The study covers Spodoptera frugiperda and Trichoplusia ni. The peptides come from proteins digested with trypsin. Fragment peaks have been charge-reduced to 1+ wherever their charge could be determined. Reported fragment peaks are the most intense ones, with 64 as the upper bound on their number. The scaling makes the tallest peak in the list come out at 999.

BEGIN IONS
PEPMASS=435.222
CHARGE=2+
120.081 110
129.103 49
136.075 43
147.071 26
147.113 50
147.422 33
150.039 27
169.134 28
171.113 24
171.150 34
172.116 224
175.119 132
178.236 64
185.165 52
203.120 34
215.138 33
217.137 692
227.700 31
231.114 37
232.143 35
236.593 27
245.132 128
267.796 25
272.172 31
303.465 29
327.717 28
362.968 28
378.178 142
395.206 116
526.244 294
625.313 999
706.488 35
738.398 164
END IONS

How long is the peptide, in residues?
Its length is 7 residues.

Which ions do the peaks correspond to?
175.119 y1 +R | 232.143 y2 +G | 395.206 y3 +Y | 526.244 y4 +M | 625.313 y5 +V | 738.398 y6 +I | 245.132 b2 +MI | 378.178 y3-NH3 | 217.137 a2 | 203.120 internal-VM-CO | 231.114 internal-VM | 136.075 Y immonium

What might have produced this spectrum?
MIVMYGR (very high, 99%)

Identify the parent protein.
BRISC and BRCA1-A complex member 1-like (LOC113500464, A0A7E5W8V4, Trichoplusia ni), residues 180 to 186.